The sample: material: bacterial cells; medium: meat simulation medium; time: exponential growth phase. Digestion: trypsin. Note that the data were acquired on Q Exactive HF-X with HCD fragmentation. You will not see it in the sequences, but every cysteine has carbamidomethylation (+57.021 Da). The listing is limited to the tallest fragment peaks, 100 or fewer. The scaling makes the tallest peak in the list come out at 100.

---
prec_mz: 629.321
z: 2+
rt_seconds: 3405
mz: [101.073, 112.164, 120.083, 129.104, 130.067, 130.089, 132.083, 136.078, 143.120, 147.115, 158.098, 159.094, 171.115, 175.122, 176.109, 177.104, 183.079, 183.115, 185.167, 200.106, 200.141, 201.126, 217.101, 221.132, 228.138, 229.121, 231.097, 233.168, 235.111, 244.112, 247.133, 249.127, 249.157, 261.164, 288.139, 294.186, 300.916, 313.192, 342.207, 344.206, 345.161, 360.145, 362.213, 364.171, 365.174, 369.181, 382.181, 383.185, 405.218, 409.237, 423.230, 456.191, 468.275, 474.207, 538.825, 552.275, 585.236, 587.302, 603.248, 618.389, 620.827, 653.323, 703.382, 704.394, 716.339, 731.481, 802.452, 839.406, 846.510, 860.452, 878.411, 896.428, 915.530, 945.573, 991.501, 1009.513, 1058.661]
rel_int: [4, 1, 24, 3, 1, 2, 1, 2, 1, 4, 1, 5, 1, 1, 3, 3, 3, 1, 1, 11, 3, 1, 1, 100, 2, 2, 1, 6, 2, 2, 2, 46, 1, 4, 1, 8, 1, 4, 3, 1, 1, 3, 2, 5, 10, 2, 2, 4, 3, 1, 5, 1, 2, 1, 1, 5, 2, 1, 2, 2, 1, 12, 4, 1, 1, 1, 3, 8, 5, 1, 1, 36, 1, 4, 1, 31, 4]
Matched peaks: y1 at 147.115, y2 at 294.186, y3 at 423.230, y4 at 552.275, y5 at 653.323, y6 at 839.406, y7 at 896.428, y8 at 1009.513, b2 at 249.127, b3 at 362.213, y1-H2O at 129.104, y1-NH3 at 130.089, y3-H2O at 405.218, y7-H2O at 878.411, y8-H2O at 991.501, b5-H2O at 587.302, a2 at 221.132, internal-LG-CO at 143.120, internal-LG at 171.115, internal-FL-CO at 233.168, internal-GW at 244.112, internal-FL at 261.164, internal-WT at 288.139, internal-GWT at 345.161, internal-TEE at 360.145, internal-GWTE at 474.207, F immonium at 120.083, W immonium at 159.094
Ranked matches:
1) TFLGWTEEFK (confident, 99%)
Modified residues: none | Calculated monoisotopic mass: 1256.6077 Da | Share of listed intensity explained: 73% | Bonds covered: 8 of 9 | Protein match: Penicillin-binding transpeptidase domain-containing protein (CNY62_03105, A0A1D2LX13) | Protein positions: 121-130
Further peaks fit a co-eluting peptide: AQLVDISSALLK [z=2] - b2 at 200.106, b3 at 313.192, y6 at 618.389, y7 at 731.481, y8 at 846.510, y9 at 945.573, y10 at 1058.661